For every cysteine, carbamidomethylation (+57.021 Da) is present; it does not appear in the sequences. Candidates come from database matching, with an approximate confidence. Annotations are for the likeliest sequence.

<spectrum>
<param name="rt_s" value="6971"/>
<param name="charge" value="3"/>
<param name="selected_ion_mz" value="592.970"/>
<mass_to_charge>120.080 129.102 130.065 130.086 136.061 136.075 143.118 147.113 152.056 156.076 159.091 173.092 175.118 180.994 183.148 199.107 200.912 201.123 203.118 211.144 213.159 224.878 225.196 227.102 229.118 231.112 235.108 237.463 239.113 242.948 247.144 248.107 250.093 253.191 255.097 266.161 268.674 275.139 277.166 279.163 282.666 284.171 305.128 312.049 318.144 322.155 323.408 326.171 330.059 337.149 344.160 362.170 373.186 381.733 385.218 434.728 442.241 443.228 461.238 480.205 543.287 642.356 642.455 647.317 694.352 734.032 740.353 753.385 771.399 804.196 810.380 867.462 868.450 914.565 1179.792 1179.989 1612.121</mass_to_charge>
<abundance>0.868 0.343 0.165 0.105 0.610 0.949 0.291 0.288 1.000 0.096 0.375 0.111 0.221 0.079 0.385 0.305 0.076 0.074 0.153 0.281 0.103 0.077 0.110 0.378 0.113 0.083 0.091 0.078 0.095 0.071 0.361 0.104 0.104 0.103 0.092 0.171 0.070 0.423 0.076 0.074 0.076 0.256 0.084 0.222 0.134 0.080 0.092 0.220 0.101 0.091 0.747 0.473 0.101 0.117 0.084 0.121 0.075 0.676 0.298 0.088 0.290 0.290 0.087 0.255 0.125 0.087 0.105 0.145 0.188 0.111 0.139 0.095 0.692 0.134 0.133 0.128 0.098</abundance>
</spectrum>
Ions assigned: 120.080 = F immonium; 129.102 = y1-H2O; 130.086 = y1-NH3; 136.075 = Y immonium; 147.113 = y1; 159.091 = W immonium; 199.107 = internal PE-CO; 201.123 = internal VT; 227.102 = internal PE; 229.118 = internal EV; 235.108 = internal FS; 239.113 = internal TH; 247.144 = a2; 266.161 = y2-H2O; 275.139 = b2; 284.171 = y2; 326.171 = internal VPE; 344.160 = b3-H2O; 362.170 = b3; 373.186 = internal SVW; 385.218 = y3; 434.728 = y8²⁺; 442.241 = y4; 443.228 = b4-H2O; 461.238 = b4; 543.287 = y5; 642.356 = y6; 647.317 = b5; 753.385 = y7-H2O; 771.399 = y7; 810.380 = b6; 868.450 = y8
First choice: [+26.0157]-TFSVWYVPEVTGTHK (confidence 90%)
Calculated mass: 1775.8883 Da; Matched intensity: 59%; Bond coverage: 13 of 14; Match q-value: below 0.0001; From protein: Filamin-A (FLNA, P21333); Position in protein: 341-355; Organism: Homo sapiens; Residues the ladder does not order: T1-F2

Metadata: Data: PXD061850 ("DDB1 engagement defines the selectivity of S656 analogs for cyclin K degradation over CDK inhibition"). The sample comes from Homo sapiens. The study characterises S656, a molecular glue degrader that drives CRL4-dependent degradation of cyclin K, found in a phenotypic screen of primary acute myeloid leukemia specimens. Whole-proteome mass spectrometry compared OCI-AML5 cells treated for 5 hours with 8 µM S656 or DMSO vehicle in biological triplicate. Recorded for this sample: strain: OCI-AML5; material: cells. The proteins had been digested by trypsin. Instrument used: Q Exactive HF. Fragmentation used: HCD.